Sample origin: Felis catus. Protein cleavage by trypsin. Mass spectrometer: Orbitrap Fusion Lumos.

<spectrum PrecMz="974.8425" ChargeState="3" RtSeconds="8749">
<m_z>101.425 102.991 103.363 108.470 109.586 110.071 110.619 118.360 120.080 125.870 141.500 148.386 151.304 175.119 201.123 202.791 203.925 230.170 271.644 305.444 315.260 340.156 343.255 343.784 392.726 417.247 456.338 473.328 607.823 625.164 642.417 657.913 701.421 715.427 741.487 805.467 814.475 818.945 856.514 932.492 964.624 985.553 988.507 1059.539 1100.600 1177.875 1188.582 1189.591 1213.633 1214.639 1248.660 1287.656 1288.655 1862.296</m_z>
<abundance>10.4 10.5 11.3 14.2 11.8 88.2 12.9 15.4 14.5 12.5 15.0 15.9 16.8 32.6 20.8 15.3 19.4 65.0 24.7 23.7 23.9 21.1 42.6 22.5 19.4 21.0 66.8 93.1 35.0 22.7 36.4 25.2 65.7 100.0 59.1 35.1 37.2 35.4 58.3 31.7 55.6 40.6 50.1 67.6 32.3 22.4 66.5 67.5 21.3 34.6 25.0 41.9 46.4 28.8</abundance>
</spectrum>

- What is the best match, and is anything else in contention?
  [TMT6plex]-ILWVDENNLTAHVEAGITGQDLER
Confidence in the match: 0.99

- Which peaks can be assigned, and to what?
  175.119 = y1, 417.247 = y3, 988.507 = y9, 1059.539 = y10, 1188.582 = y11, 1287.656 = y12, 343.255 = b1, 456.338 = b2, 642.417 = b3, 741.487 = b4, 856.514 = b5, 985.553 = b6, 1213.633 = b8, 932.492 = b14^2, 315.260 = a1, 110.071 = immonium H, 230.170 = cleaved tag, 1189.591 = y11+i, 1288.655 = y12+i

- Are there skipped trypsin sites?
  None.

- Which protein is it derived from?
  Alkylglycerone-phosphate synthase (AGPS, A0ABI7ZJ06), residues 323 to 346.

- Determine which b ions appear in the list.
  b1, b2, b3, b4, b5, b6, b8 and b14.